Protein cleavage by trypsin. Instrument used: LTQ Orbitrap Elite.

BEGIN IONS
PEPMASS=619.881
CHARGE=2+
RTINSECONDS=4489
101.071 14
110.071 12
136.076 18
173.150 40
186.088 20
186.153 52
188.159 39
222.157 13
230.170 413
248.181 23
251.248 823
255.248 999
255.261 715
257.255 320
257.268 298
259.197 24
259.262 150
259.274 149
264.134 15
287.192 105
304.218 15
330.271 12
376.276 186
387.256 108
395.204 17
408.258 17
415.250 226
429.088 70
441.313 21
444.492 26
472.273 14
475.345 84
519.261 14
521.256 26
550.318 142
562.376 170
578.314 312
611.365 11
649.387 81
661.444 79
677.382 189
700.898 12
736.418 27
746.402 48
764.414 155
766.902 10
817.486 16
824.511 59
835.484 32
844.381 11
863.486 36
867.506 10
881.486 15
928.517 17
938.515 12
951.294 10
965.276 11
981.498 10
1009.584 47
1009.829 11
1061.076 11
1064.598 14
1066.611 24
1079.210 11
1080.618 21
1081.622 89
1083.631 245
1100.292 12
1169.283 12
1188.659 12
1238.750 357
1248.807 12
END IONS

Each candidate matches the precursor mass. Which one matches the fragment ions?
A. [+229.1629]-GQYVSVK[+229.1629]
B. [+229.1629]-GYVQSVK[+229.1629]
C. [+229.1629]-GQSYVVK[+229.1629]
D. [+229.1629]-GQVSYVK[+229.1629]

A fits best. Match counts for b and y ions: 11 for A, 7 for B, 7 for C and 7 for D.

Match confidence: 99%
Labelled peaks: immonium Q at 101.07, immonium Y at 136.08, tag ion at 230.17, a1 at 259.20, b1 at 287.19, y1 at 376.28, a2 at 387.26, b2 at 415.25, y2 at 475.35, a3 at 550.32, y3 at 562.38, b3 at 578.31, prec-17(2+) at 611.37, a4 at 649.39, y4 at 661.44, b4 at 677.38, a5 at 736.42, b5-18 at 746.40, b5 at 764.41, y5 at 824.51, a6 at 835.48, b6 at 863.49, prec at 1238.75